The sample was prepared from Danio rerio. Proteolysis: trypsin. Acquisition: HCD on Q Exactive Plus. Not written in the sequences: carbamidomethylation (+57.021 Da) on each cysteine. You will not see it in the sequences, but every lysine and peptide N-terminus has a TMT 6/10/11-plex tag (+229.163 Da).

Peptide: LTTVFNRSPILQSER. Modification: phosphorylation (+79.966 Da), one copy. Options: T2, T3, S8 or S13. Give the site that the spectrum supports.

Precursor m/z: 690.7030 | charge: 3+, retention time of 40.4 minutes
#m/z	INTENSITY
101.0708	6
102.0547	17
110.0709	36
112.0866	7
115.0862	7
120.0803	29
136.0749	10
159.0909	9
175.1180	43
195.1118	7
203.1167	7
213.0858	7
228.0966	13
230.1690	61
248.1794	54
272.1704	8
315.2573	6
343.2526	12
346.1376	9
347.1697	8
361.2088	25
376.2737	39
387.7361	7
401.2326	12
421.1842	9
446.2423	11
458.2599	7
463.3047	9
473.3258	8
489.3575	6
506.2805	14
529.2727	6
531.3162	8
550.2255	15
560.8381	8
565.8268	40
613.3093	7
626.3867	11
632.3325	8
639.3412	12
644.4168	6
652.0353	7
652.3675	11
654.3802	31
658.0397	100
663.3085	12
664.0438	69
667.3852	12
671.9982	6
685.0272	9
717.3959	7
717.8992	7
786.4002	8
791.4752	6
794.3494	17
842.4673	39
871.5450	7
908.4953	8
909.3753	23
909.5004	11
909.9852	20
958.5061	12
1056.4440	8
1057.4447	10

So it is S8: LTTVFNRS[Phospho]PILQSER. Agreement with b7^2+ at 531.3162 and b4 at 644.4168 is found for S8 but not for T3. Fits S8, not S13: y5 at 632.3325 and y7 at 842.4673. Putting the modification on S8 matches b7^2+ at 531.3162 and b4 at 644.4168; putting it on T2 does not.

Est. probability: 99%
Fragment assignments: immonium Q at 101.0708 | immonium E at 102.0547 | immonium R-17 at 112.0866 | immonium F at 120.0803 | y1 at 175.1180 | intact tag at 230.1690 | a1 at 315.2573 | b1 at 343.2526 | b7^2+ at 531.3162 | b8-98^2+ at 565.8268 | y5 at 632.3325 | b4 at 644.4168 | precursor-98^3+ at 658.0397 | precursor-17^3+ at 685.0272 | b5 at 791.4752 | y7 at 842.4673